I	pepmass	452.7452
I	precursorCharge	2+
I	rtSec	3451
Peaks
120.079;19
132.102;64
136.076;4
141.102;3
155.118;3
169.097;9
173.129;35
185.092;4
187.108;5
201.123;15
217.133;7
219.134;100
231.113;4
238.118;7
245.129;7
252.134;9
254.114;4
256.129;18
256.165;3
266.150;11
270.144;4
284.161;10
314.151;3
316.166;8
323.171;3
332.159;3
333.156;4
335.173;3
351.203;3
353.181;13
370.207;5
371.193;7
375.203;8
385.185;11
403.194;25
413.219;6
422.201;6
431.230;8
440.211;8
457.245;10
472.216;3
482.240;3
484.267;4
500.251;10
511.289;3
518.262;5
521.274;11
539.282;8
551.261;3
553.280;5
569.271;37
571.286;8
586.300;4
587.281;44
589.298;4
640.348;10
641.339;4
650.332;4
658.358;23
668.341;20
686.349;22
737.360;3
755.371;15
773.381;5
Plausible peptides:
- FPASPSVSL (0.95)
- PFASPSVSL (0.05)
These differ by one swap of neighbours.
PTMs: none
Elemental formula: C42H65N9O13
Error: +6.3 ppm
Bond coverage: 7 of 8
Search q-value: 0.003
From protein: Kelch-like protein 25 (KLHL25, Q9H0H3)
Position in protein: 403-411
Organism: Homo sapiens
Precursor neutral mass: 903.476 Da
Identified fragments (first sequence):
immonium F 120.079
y1 132.102
int PA-CO 141.102
int PA 169.097
int SP 185.092
int SV 187.108
y2-H2O 201.123
a2 217.133
y2 219.134
int PAS-H2O 238.118
b2 245.129
int PAS 256.129
int PSV-H2O 266.150
int PSV 284.161
b3 316.166
int PASP 353.181
int SPSV 371.193
a4 375.203
b4-H2O 385.185
b4 403.194
int PASPS 440.211
b5-H2O 482.240
b5 500.251
int PASPSV 539.282
b6-H2O 569.271
b6 587.281
a7 658.358
b7-H2O 668.341
b7 686.349
b8-H2O 755.371
b8 773.381

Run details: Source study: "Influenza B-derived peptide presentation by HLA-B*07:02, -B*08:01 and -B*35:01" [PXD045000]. The sample was sourced from Homo sapiens. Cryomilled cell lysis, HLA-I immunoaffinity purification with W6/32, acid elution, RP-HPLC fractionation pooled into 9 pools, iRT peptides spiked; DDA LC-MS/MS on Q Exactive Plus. Sample details: strain: C1R.B*35:01; material: B-lymphoblastoid cells; genotype: transfected with HLA-B*35:01; treatment: uninfected; extract: HLA class I peptides immunopurified with W6/32 antibody; fraction: pool 9. Sample preparation did not include digestion with a protease.